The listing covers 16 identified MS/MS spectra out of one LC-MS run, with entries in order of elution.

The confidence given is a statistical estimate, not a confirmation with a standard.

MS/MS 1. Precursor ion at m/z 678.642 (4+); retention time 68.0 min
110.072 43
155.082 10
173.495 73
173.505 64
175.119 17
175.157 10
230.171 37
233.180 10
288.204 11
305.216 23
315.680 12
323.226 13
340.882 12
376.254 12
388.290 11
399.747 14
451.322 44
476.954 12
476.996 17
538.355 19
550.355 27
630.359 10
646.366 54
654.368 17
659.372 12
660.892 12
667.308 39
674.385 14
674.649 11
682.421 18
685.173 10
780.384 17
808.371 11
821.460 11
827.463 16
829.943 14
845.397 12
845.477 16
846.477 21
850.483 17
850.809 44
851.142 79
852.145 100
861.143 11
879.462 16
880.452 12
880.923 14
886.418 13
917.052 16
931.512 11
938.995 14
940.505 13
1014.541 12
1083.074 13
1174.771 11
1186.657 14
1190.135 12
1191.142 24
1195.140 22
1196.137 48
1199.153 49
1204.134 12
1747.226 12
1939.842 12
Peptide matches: {"[TMTpro]-SC[Carbamidomethyl]DLVGEK[TMTpro]DK[TMTpro]ESK[TMTpro]": "90%"}
Ions assigned: 305.216 tag ion, 451.322 y1, 538.355 y2, 550.355 y4^2, 667.308 b3, 674.385 p-NH3^4, 682.421 y10^3, 780.384 b4, 879.462 b5, 917.052 y8^2

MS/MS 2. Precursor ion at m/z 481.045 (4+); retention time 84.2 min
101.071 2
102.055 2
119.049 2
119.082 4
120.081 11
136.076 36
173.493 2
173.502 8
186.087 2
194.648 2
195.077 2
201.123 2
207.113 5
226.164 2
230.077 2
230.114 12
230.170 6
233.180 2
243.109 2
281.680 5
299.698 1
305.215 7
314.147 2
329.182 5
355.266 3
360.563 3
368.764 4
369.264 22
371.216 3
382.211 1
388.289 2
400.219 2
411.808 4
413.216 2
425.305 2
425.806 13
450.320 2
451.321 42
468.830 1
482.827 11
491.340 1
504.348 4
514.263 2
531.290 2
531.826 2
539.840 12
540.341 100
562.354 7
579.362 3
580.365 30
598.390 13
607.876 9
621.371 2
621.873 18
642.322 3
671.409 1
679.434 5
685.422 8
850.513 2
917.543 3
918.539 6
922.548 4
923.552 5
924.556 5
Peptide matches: {"[TMTpro]-K[TMTpro]INDYVEK[TMTpro]": "99%"}
Ions assigned: 102.055 imm(E), 136.076 imm(Y), 226.164 y1^2, 230.077 internal-ND, 281.680 y2-H2O^2, 305.215 tag ion, 369.264 b1^2, 425.806 b2^2, 451.321 y1, 482.827 b3^2, 531.826 b4-NH3^2, 540.341 b4^2, 562.354 y2-H2O, 580.365 y2, 621.873 b5^2, 671.409 b6^2, 679.434 y3

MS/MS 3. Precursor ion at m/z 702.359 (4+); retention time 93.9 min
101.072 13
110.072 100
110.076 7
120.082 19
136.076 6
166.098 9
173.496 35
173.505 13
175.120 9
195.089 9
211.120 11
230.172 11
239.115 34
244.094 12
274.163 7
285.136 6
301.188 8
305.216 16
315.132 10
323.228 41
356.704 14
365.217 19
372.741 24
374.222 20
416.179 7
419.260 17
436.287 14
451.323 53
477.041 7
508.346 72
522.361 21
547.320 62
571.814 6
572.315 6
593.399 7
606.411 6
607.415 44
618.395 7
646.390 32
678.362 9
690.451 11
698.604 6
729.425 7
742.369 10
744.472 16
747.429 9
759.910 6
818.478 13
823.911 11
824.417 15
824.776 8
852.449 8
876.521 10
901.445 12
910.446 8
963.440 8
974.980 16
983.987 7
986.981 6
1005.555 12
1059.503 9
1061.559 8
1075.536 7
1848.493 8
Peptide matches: {"[TMTpro]-NQVTAQDVFQDNHEEGPAAK[TMTpro]": "99%"}
Ions assigned: 101.072 imm(Q), 110.072 imm(H), 120.082 imm(F), 305.216 tag ion, 315.132 internal-AQD, 416.179 internal-TAQD, 419.260 b1, 451.323 y1, 522.361 y2, 547.320 b2, 571.814 y8^2, 572.315 y8^2 isotope, 593.399 y3, 618.395 a3, 646.390 b3, 690.451 y4, 729.425 b4-H2O, 747.429 b4, 818.478 b5, 823.911 y12^2, 824.417 y12^2 isotope, 876.521 y6, 901.445 b13^2, 1005.555 y7, 1061.559 b7

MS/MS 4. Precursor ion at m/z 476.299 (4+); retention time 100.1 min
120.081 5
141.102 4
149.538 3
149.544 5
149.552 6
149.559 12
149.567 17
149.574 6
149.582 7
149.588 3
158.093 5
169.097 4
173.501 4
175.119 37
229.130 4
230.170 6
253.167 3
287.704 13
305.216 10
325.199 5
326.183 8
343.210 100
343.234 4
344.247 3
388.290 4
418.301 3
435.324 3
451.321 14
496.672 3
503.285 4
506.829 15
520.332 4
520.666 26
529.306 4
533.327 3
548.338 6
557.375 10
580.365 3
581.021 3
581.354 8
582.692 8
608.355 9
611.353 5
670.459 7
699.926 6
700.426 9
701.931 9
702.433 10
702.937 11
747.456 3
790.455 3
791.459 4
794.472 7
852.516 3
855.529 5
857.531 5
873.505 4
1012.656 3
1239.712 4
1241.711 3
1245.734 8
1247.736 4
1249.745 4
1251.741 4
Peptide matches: {"[TMTpro]-LRLPLDK[TMTpro]DPAR": "99%"}
Ions assigned: 141.102 internal-PA-CO, 158.093 y1-NH3, 169.097 internal-PA, 175.119 y1, 229.130 y2-NH3, 287.704 b2^2, 305.216 tag ion, 325.199 y3-H2O, 326.183 y3-NH3, 343.210 y3, 344.247 b3^2, 418.301 b1, 503.285 y6^2, 506.829 b6^2, 520.666 b8^3, 548.338 internal-DK[TMTpro], 557.375 b2-NH3, 608.355 y8^2, 670.459 b3-NH3, 855.529 b10-H2O^2, 873.505 y5-NH3, 1012.656 b6

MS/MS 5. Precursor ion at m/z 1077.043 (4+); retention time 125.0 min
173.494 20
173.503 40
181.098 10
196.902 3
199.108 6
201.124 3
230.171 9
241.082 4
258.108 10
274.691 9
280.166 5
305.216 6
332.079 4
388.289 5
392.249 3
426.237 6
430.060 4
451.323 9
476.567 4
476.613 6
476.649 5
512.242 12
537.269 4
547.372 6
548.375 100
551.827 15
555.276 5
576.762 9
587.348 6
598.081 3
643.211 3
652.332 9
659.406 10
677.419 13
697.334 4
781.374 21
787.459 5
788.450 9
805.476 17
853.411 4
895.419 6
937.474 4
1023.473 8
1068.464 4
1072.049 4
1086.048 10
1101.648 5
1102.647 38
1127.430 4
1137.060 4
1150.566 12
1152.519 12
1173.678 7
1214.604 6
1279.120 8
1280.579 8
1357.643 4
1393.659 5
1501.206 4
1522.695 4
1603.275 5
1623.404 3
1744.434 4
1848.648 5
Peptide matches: {"[TMTpro]-SEMENQEQIEESK[TMTpro]EQESSSGGSLAPTVQEPK[TMTpro]": "99%"}
Ions assigned: 181.098 internal-PT-H2O, 199.108 internal-PT, 201.124 internal-SL, 258.108 internal-QE, 274.691 y2^2, 305.216 tag ion, 392.249 b1, 426.237 internal-PTVQ, 451.323 y1, 548.375 y2, 551.827 y7^2, 555.276 internal-PTVQE, 587.348 y8^2, 652.332 b3, 659.406 y3-H2O, 677.419 y3, 781.374 b4, 787.459 y4-H2O, 788.450 y4-NH3, 805.476 y4, 895.419 b5, 1023.473 b6, 1086.048 b13^2, 1102.647 y7, 1150.566 b14^2, 1152.519 b7, 1173.678 y8, 1214.604 b15^2, 1279.120 b16^2, 1280.579 b8, 1357.643 b18-NH3^2, 1393.659 b9, 1501.206 b22-H2O^2, 1522.695 b10

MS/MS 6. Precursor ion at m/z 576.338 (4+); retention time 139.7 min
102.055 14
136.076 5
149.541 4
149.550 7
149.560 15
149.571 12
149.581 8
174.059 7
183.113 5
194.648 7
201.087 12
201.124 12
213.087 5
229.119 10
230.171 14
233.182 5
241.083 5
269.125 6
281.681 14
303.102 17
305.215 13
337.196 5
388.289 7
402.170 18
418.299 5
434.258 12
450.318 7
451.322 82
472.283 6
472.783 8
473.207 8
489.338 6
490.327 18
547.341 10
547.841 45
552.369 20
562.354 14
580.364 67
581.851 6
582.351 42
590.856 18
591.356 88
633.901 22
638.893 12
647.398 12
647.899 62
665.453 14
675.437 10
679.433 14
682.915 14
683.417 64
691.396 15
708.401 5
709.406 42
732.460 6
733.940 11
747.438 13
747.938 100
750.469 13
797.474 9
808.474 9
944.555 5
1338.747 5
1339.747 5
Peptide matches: {"[TMTpro]-EIK[TMTpro]DSLAEVEEK[TMTpro]": "99%"}
Ions assigned: 102.055 imm(E), 183.113 internal-SL-H2O, 201.087 internal-AE, 201.124 internal-SL, 229.119 internal-EV, 281.681 y2-H2O^2, 305.215 tag ion, 434.258 b1, 451.322 y1, 490.327 b3^2, 547.341 b2, 547.841 b4^2, 562.354 y2-H2O, 580.364 y2, 582.351 b5-H2O^2, 591.356 b5^2, 638.893 b6-H2O^2, 647.899 b6^2, 683.417 b7^2, 691.396 y3-H2O, 709.406 y3, 747.938 b8^2, 797.474 b9^2, 808.474 y4

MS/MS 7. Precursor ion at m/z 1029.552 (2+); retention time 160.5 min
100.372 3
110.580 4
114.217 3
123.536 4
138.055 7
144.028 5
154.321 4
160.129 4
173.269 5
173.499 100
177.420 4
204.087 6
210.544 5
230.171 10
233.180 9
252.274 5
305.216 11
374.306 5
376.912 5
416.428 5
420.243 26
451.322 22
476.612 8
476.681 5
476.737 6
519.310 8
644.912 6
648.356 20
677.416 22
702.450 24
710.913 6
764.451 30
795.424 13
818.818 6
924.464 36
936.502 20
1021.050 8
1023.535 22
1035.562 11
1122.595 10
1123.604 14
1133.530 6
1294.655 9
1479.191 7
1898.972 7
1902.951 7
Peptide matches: {"[TMTpro]-DVEFEVVGDSPEK[TMTpro]": "99%"}
Ions assigned: 305.216 tag ion, 420.243 b1, 451.322 y1, 519.310 b2, 648.356 b3, 677.416 y3, 764.451 y4, 795.424 b4, 924.464 b5, 936.502 y6, 1023.535 b6, 1035.562 y7, 1122.595 b7, 1123.604 b7 isotope, 1294.655 b9

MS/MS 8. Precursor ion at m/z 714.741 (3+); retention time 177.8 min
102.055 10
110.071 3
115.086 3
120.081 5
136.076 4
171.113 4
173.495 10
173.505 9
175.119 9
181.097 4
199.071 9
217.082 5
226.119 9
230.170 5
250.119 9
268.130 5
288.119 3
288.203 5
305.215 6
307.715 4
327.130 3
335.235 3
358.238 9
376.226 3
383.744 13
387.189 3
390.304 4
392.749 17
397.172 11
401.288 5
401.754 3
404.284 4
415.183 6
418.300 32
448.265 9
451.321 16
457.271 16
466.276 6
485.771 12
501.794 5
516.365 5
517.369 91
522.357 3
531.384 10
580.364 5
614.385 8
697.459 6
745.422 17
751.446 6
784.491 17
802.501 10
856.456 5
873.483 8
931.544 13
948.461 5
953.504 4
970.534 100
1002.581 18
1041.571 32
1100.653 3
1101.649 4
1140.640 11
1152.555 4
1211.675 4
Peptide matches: {"[TMTpro]-LVPTSEAVAPQSQELLR": "99%"}
Ions assigned: 102.055 imm(E), 171.113 internal-AV, 175.119 y1, 199.071 internal-SE-H2O, 217.082 internal-SE, 226.119 internal-PQ, 288.119 internal-SEA, 288.203 y2, 305.215 tag ion, 387.189 internal-SEAV, 390.304 a1, 401.288 y3, 415.183 internal-PTSE, 418.300 b1, 485.771 y8^2, 517.369 b2, 697.459 b4-H2O, 745.422 y6, 784.491 b5-H2O, 802.501 b5, 856.456 y7-NH3, 873.483 y7, 931.544 b6, 953.504 y8-NH3, 970.534 y8, 1002.581 b7, 1041.571 y9, 1101.649 b8, 1140.640 y10, 1211.675 y11

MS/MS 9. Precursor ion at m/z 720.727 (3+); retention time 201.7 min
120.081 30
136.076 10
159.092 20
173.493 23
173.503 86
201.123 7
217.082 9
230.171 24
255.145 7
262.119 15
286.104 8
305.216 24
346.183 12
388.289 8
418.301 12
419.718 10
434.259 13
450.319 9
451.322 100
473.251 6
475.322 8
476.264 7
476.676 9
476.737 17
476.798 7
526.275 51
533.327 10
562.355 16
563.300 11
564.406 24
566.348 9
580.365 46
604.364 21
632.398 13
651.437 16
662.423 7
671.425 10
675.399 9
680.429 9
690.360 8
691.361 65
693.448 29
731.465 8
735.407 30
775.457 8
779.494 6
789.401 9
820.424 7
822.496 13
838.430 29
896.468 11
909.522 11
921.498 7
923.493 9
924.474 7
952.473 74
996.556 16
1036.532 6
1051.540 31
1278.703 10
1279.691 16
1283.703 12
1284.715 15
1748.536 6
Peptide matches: {"[TMTpro]-EEQFNVLSSELEK[TMTpro]": "99%"}
Ions assigned: 120.081 imm(F), 201.123 internal-LS, 217.082 internal-SE, 262.119 internal-FN, 305.216 tag ion, 434.259 b1, 451.322 y1, 562.355 y2-H2O, 563.300 b2, 580.365 y2, 691.361 b3, 693.448 y3, 820.424 b4-H2O, 822.496 y4, 838.430 b4, 909.522 y5, 924.474 a5, 952.473 b5, 996.556 y6, 1051.540 b6

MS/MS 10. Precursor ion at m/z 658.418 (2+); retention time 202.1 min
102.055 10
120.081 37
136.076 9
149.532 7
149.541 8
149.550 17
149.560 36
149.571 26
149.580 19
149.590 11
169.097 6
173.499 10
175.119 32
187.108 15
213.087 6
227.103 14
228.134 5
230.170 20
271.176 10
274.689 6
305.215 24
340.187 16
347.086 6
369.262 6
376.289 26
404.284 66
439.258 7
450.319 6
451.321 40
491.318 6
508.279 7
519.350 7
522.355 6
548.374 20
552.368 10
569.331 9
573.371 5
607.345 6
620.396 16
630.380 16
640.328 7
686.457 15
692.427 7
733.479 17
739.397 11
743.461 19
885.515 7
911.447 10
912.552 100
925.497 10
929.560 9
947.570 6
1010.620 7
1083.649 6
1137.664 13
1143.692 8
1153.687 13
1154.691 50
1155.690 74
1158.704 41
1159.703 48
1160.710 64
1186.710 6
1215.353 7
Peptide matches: {"[TMTpro]-VPEIVSVLR": "99%"}
Ions assigned: 102.055 imm(E), 175.119 y1, 271.176 y2-NH3, 305.215 tag ion, 340.187 internal-PEI, 369.262 y3-H2O, 376.289 a1, 404.284 b1, 439.258 internal-PEIV, 573.371 y5, 630.380 b3, 686.457 y6, 743.461 b4, 912.552 y8, 929.560 b6, 1010.620 b7-H2O

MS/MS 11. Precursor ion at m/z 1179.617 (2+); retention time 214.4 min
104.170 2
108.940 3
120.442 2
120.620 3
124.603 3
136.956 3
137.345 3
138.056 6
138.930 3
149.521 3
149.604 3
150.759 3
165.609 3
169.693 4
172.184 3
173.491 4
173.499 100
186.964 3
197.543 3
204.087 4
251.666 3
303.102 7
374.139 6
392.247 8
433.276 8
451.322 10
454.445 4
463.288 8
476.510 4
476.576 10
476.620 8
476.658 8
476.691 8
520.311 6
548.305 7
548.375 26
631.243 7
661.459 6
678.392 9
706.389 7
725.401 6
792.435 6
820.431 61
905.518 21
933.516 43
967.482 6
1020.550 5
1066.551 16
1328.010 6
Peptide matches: {"[Acetyl]-MEAQELGSPTPTYHLLPK[TMTpro]": "90%"}
Ions assigned: 303.102 b2, 374.139 b3, 451.322 y1, 548.375 y2, 631.243 b5, 661.459 y3

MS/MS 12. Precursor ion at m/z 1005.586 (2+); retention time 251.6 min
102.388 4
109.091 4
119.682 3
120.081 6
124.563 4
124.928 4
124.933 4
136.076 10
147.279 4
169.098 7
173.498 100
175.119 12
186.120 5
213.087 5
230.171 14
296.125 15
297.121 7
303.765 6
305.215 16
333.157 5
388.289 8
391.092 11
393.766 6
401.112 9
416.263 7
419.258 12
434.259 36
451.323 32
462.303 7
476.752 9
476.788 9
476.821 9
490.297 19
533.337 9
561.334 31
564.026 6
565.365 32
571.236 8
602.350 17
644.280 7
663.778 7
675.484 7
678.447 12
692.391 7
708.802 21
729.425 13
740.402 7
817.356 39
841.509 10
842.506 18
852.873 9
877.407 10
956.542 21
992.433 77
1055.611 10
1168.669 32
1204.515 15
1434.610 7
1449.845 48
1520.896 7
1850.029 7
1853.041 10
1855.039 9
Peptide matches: {"[TMTpro]-NAAPALPATLGALEQLR": "90%"}
Ions assigned: 175.119 y1, 305.215 tag ion, 416.263 y3, 419.258 b1, 462.303 a2, 490.297 b2, 533.337 a3, 561.334 b3, 729.425 b5, 842.506 b6, 1168.669 y11, 1449.845 y14, 1520.896 y15
Another precursor seems to contribute: [TMTpro]-EPAC[Carbamidomethyl]DDPDTEQAALAAVDYINK[TMTpro] (3+, m/z 1005.50): 451.323 y1, 565.365 y2, 602.350 b3, 678.447 y3, 841.509 y4, 877.407 b5, 956.542 y5, 992.433 b6, 1055.611 y6, 1204.515 b8, 1434.610 b10

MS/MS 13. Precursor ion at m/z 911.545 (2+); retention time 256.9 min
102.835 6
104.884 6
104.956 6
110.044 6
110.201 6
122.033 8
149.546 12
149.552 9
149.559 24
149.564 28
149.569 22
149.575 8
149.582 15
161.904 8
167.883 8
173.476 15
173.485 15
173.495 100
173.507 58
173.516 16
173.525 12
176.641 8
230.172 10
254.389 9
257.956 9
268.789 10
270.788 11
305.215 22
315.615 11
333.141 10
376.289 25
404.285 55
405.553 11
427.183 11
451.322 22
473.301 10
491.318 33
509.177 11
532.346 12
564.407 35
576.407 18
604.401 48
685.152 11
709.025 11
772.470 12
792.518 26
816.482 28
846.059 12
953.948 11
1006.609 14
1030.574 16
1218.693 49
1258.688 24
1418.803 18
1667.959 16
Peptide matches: {"[TMTpro]-VSLPDVDLDLK[TMTpro]": "99%"}
Ions assigned: 305.215 tag ion, 376.289 a1, 404.285 b1, 427.183 internal-PDVD, 451.322 y1, 473.301 b2-H2O, 491.318 b2, 564.407 y2, 576.407 a3, 604.401 b3, 792.518 y4, 816.482 b5, 1006.609 y6, 1030.574 b7, 1218.693 y8, 1258.688 b9, 1418.803 y10

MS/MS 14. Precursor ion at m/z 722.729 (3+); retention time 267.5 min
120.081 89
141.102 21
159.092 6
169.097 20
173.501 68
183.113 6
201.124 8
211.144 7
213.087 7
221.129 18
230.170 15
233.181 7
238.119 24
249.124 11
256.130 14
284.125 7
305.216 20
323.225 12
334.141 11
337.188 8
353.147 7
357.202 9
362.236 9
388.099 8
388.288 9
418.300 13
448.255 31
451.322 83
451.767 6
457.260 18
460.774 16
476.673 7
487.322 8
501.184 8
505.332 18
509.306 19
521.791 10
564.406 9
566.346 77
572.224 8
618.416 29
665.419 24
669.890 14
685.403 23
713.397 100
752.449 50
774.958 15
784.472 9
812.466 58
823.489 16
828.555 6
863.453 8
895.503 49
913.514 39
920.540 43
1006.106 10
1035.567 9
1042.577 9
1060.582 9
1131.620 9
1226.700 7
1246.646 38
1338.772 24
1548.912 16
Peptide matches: {"[TMTpro]-GFGFVTFADPASVDK[TMTpro]": "99%"}
Ions assigned: 120.081 imm(F), 141.102 internal-PA-CO, 169.097 internal-PA, 183.113 internal-VT-H2O, 201.124 internal-VT, 213.087 internal-DP, 221.129 internal-TF-CO, 238.119 internal-PAS-H2O, 249.124 internal-TF, 256.130 internal-PAS, 284.125 internal-ADP, 305.216 tag ion, 334.141 internal-FAD, 362.236 b1, 451.322 y1, 451.767 y6-H2O^2, 460.774 y6^2, 509.306 b2, 566.346 y2, 665.419 y3, 685.403 a4, 713.397 b4, 752.449 y4, 784.472 a5, 812.466 b5, 823.489 y5, 895.503 b6-H2O, 913.514 b6, 920.540 y6, 1035.567 y7, 1042.577 b7-H2O, 1060.582 b7, 1131.620 b8, 1246.646 b9

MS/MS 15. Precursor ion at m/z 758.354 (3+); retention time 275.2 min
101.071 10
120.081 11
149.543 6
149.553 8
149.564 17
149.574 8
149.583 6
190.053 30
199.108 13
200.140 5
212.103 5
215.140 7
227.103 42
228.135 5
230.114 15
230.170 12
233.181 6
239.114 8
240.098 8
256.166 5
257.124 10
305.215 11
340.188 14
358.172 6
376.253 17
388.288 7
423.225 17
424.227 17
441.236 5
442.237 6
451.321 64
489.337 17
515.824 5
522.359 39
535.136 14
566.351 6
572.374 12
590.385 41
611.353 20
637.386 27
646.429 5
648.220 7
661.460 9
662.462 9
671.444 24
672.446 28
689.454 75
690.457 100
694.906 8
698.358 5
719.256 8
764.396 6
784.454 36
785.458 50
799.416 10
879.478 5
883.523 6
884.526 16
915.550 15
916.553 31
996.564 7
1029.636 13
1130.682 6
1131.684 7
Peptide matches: {"[Acetyl]-M[Oxidation]DDDIAALVVDNGSGMC[Carbamidomethyl]K[TMTpro]": "90%"}
Ions assigned: 190.053 b1, 305.215 tag ion, 451.321 y1, 535.136 b4, 611.353 y2, 648.220 b5, 719.256 b6, 799.416 y4
Another precursor seems to contribute: [TMTpro]-ALTVPELTQQVFDAK[TMTpro] (3+, m/z 756.78): 489.337 b2, 522.359 y2, 590.385 b3, 637.386 y3, 689.454 b4, 784.454 y4, 883.523 y5, 915.550 b6

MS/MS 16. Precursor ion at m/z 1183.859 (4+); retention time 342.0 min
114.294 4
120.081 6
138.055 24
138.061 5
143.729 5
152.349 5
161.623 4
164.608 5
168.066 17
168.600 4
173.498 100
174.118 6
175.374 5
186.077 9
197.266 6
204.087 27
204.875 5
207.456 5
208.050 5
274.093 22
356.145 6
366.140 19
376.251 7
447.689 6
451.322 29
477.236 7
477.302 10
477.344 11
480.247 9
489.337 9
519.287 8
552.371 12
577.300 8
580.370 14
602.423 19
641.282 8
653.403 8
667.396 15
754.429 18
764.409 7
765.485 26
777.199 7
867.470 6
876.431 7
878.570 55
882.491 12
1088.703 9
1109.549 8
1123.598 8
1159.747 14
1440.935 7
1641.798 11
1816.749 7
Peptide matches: {"[TMTpro]-ALLYLPIAPEVEDPEENPYGPPPDAVPSSLMDEGASSEK[TMTpro]": "90%"}
Ions assigned: 356.145 internal-PEE, 376.251 b1, 451.322 y1, 480.247 internal-PPDAV, 489.337 b2, 577.300 internal-PPPDAV, 580.370 y2, 602.423 b3, 667.396 y3, 754.429 y4, 765.485 b4, 878.570 b5, 882.491 y6, 1088.703 b7, 1109.549 y19^2, 1159.747 b8, 1641.798 y13

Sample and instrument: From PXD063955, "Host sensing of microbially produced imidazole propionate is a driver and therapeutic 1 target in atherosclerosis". The sample is from Mus musculus. The proteins had been digested by trypsin. Note that the data were acquired on Orbitrap Fusion with HCD fragmentation.